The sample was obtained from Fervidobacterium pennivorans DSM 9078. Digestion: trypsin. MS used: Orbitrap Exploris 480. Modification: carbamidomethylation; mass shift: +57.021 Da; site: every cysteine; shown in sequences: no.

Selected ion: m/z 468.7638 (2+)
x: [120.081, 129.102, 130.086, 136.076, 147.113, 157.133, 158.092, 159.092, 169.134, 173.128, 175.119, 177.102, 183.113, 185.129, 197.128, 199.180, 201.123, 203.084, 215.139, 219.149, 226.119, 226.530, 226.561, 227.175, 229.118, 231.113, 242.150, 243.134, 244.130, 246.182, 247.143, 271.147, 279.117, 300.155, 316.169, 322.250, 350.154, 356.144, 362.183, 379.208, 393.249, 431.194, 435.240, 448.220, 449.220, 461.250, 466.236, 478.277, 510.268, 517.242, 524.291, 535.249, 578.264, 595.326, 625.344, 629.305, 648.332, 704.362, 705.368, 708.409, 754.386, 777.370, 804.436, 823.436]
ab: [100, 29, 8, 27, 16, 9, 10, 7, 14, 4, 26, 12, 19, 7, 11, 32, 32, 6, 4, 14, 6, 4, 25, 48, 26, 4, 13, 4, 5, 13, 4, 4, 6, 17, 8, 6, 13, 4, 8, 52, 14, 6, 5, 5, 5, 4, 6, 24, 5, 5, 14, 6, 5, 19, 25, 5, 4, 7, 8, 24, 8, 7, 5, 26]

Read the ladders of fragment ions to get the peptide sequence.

Precursor m/z 468.7638 at 2+ works out to 935.513 Da neutral mass.

y-ion ladder, read starting at the C-terminus, from H2O plus a proton (19.018):
y1 147.113: +128.095 = K
y2 246.182: +99.069 = V
y3 393.249: +147.067 = F
y4 524.291: +131.042 = M
y5 595.326: +71.035 = A
y6 708.409: +113.083 = L/I
y7 823.436: +115.027 = D
Gap between the last y ion and the whole peptide (MH+): 113.08 = L/I

This spectrum was matched to LDLAMFVK, which has a computed mass of 935.515 Da. The mass differences alone cannot distinguish L from I.

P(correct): 0.99
Annotation:
- 147.113: y1
- 246.182: y2
- 393.249: y3
- 524.291: y4
- 595.326: y5
- 708.409: y6
- 823.436: y7
- 229.118: b2
- 129.102: y1-H2O
- 130.086: y1-NH3
- 201.123: a2
- 300.155: internal-DLA
- 316.169: internal-LAM
- 350.154: internal-AMF
- 431.194: internal-DLAM
- 449.220: internal-AMFV
- 120.081: immonium F
Probable co-eluting peptide: DKGFSLEFVGFR (3+, m/z 467.91): y1 175.119, b2 244.130, y3 379.208, b4 448.220, y4 478.277, b5 535.249, y5 625.344, b6 648.332, y6 754.386